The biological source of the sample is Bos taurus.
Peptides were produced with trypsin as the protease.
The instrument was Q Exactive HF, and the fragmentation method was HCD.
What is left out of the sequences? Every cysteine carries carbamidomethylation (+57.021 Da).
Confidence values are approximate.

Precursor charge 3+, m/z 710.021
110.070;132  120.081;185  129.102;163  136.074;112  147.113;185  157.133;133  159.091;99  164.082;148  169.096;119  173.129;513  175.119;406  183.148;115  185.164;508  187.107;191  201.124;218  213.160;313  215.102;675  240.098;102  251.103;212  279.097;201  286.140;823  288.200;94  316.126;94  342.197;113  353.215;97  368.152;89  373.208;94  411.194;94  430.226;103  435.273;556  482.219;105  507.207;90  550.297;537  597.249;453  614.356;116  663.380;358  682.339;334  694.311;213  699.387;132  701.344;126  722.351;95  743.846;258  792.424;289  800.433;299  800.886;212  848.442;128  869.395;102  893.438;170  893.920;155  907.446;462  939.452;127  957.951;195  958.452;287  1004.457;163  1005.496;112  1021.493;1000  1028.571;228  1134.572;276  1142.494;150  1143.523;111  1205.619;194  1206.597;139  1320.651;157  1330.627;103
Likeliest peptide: LVEWIVMQCGPDVGRPDR via the M+1 peak
Probability correct: 0.80
Alternatives: -
Fragment assignments: {"y1": 175.119, "y6": 699.387, "y12^2+": 694.311, "y13^2+": 743.846, "y15^2+": 893.438, "y16^2+": 957.951, "b2": 213.160, "b3": 342.197, "a2": 185.164, "immonium W": 159.091, "y16^2+ iso1": 958.452}